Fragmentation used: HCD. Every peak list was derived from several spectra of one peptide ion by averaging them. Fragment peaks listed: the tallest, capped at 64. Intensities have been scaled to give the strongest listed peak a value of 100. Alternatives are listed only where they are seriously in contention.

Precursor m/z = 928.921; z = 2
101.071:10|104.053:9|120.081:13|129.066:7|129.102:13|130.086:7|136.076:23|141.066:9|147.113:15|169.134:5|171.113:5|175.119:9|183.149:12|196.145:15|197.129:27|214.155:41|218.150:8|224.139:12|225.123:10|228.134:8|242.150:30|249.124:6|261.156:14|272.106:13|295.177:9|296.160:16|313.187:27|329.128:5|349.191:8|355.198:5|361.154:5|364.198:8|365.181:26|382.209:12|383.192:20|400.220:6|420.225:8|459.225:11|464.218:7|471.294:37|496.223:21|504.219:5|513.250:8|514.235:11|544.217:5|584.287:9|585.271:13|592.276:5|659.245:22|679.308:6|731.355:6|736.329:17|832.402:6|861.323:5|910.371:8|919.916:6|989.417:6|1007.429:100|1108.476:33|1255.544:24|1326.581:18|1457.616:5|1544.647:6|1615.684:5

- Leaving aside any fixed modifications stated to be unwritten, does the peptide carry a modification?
  Yes, the peptide bears propionamide on C10.

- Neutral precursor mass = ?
  Multiplying (m/z − 1.00728) by 2 gives a neutral mass of 1855.827 Da.

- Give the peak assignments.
  1007.43 (y9), 214.16 (a2), 1108.48 (y10), 242.15 (b2), 313.19 (b3), 1255.54 (y11), 659.25 (internal PC[Propionamide]GSQD), 383.19 (b4-NH3), 1326.58 (y12), 736.33 (y7), 296.16 (b3-NH3), 147.11 (y1), 120.08 (imm(F)), 585.27 (b6-NH3), 272.11 (internal PC[Propionamide]), 129.10 (y1-H2O), 224.14 (b2-H2O), 382.21 (b4-H2O), 514.24 (b5-NH3), 225.12 (b2-NH3), 101.07 (a1), 584.29 (b6-H2O), 295.18 (b3-H2O), 104.05 (imm(M)), 513.25 (b5-H2O), 910.37 (y8), 349.19 (y3), 218.15 (y2), 464.22 (y4), 130.09 (y1-NH3), 919.92 (parent-H2O^2+), 989.42 (y9-H2O), 1544.65 (y14), 679.31 (y6), 731.36 (b7-H2O), 400.22 (b4), 249.12 (internal FT), 832.40 (b8-H2O), 329.13 (internal PC[Propionamide]G), 544.22 (internal PC[Propionamide]GSQ), 592.28 (y5), 1615.68 (y15), 1457.62 (y13), 361.15 (internal ASMA), 504.22 (y9^2+)

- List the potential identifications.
  QLASMAFTPC[Propionamide]GSQDMAK
Confidence: 0.99
Alternative assignments: none in contention